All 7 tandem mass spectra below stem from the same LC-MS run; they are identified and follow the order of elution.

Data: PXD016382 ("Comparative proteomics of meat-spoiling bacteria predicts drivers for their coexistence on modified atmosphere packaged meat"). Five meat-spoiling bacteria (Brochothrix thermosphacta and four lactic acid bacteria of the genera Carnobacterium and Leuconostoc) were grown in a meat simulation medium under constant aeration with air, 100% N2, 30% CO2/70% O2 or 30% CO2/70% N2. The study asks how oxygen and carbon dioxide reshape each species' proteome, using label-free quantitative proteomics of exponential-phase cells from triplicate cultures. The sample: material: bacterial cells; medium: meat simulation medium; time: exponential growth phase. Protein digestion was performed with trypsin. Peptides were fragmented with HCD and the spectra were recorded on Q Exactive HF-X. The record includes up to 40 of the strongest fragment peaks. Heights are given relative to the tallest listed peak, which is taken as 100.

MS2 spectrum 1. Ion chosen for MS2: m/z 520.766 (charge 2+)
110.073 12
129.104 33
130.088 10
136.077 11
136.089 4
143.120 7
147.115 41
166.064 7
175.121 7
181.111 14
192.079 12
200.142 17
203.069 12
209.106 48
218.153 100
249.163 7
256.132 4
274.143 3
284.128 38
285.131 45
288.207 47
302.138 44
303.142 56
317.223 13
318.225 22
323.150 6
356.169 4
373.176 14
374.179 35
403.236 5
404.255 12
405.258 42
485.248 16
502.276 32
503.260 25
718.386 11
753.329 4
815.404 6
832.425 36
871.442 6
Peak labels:
209.106 b2
288.207 y2
832.425 y7
485.248 y8^2
181.111 a2
110.073 H immonium
718.386 y6
175.121 y1
323.150 b3
815.404 y7-NH3
403.236 y3
753.329 b7
Match: AHNSLDDLR (confident, 99%)
Matched intensity: 25%; Bond coverage: 6 of 8

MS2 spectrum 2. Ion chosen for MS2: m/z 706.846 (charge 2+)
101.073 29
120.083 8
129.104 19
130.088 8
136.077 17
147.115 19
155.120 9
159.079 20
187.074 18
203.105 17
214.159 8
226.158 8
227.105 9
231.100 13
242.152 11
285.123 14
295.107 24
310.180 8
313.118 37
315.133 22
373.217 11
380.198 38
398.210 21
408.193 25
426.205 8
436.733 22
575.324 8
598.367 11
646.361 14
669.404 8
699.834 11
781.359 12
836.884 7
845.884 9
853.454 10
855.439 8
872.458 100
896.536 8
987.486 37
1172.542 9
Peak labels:
872.458 y8
987.486 y9
313.118 b4
101.073 Q immonium
408.193 b5-H2O
295.107 b4-H2O
315.133 internal EAN
436.733 y8^2
398.210 a5
129.104 y1-H2O
147.115 y1
646.361 y6
285.123 a4
227.105 internal PE
130.088 y1-NH3
426.205 b5
575.324 y5
855.439 y8-NH3
Match: (-17.03)-QGGSIDPEANSNLK (fairly confident, 90%)
Matched intensity: 61%; Bond coverage: 6 of 13

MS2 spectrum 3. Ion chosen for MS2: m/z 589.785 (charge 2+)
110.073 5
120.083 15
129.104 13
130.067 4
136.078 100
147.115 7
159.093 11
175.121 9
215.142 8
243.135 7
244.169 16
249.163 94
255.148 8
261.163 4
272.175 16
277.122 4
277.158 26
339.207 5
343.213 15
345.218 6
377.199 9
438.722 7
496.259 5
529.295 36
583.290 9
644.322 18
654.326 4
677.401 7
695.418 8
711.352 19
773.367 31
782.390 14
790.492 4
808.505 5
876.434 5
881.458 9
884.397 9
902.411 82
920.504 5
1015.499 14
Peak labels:
136.078 Y immonium
249.163 a2
902.411 y7
529.295 y4
773.367 y6
277.158 b2
644.322 y5
272.175 y2
343.213 y3
1015.499 y8
159.093 W immonium
175.121 y1
884.397 y7-H2O
215.142 internal LE-CO
255.148 y2-NH3
243.135 internal LE
Match: YLEEDWAPR (confident, 99%)
Matched intensity: 72%; Bond coverage: 8 of 8

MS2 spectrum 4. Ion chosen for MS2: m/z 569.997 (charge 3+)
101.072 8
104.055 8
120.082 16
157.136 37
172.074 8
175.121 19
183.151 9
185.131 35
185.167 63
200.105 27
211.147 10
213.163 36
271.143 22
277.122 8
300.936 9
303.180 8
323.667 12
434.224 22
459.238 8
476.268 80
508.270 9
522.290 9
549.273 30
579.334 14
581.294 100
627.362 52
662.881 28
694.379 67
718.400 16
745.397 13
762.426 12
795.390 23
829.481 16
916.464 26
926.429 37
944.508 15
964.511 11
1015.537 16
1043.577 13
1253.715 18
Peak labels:
627.362 y10^2
157.136 a2
185.131 b2
662.881 y11^2
271.143 internal AAQ
175.121 y1
1253.715 y10
718.400 y12-NH3^2
829.481 y6
944.508 y7
579.334 y4
1043.577 y8
762.426 y13^2
522.290 y8^2
101.072 Q immonium
Match: LAAQAPIVDHILQYR (confident, 99%)
Matched intensity: 32%; Bond coverage: 8 of 14

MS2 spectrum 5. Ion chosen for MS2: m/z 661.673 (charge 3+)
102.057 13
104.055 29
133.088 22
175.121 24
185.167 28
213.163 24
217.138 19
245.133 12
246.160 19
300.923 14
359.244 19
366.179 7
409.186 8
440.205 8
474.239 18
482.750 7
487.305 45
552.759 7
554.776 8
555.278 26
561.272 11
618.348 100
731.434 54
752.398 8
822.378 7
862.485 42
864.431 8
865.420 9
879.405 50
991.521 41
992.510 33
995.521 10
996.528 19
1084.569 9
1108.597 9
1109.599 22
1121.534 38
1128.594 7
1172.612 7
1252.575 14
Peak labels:
618.348 y5
731.434 y6
879.405 b8
487.305 y4
862.485 y7
991.521 y8
1121.534 b10
104.055 M immonium
175.121 y1
217.138 internal ML-CO
359.244 y3
246.160 y2
1252.575 b11
102.057 E immonium
245.133 internal ML
561.272 b10^2
440.205 b8^2
552.759 b10-NH3^2
822.378 b7
366.179 b3
Match: LDHLNDNGLEMLMQIAR (confident, 99%)
Matched intensity: 65%; Bond coverage: 11 of 16

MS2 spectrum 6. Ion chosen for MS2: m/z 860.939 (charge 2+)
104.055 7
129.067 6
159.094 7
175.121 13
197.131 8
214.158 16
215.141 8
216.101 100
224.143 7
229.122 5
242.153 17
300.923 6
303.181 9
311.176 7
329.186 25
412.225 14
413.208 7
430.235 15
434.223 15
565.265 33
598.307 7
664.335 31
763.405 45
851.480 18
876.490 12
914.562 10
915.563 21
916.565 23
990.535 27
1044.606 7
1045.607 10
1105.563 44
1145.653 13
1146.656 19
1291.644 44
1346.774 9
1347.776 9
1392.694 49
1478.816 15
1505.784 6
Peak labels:
216.101 b2
1392.694 y11
763.405 y6
1291.644 y10
1105.563 y9
565.265 y4
664.335 y5
990.535 y8
329.186 b3
430.235 b4
434.223 y3
412.225 b4-H2O
175.121 y1
876.490 y7
303.181 y2
215.141 internal IT
197.131 internal IT-H2O
311.176 b3-H2O
104.055 M immonium
413.208 b4-NH3
159.094 W immonium
598.307 b5-H2O
1505.784 y12
Match: TNITWDNIVVMMQR (confident, 99%)
Matched intensity: 72%; Bond coverage: 12 of 13

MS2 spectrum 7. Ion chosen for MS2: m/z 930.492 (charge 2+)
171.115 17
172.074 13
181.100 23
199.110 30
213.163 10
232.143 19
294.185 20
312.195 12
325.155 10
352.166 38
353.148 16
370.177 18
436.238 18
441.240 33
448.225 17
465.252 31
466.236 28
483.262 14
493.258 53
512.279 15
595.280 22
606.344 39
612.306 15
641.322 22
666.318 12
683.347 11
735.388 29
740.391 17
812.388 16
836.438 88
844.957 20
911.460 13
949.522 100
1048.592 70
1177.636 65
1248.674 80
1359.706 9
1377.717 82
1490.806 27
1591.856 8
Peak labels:
949.522 y9
836.438 y8
1377.717 y13
1248.674 y12
1048.592 y10
1177.636 y11
493.258 y5
606.344 y6
352.166 b4-H2O
441.240 internal PTLE
465.252 b5-H2O
199.110 internal PT
735.388 y7
466.236 b5-NH3
1490.806 y14
181.100 internal PT-H2O
595.280 b6-NH3
641.322 internal PTLEAE
844.957 y16^2
294.185 internal PTL-H2O
232.143 y2
436.238 y4
370.177 b4
171.115 internal LG
353.148 b4-NH3
812.388 b8
612.306 b6
512.279 internal PTLEA
483.262 b5
172.074 b2
911.460 b9
312.195 internal PTL
666.318 b7-NH3
683.347 b7
213.163 internal VI
1359.706 y13-H2O
1591.856 y15
Match: GNPTLEAEVITELGGFGR (confident, 99%)
Matched intensity: 96%; Bond coverage: 14 of 17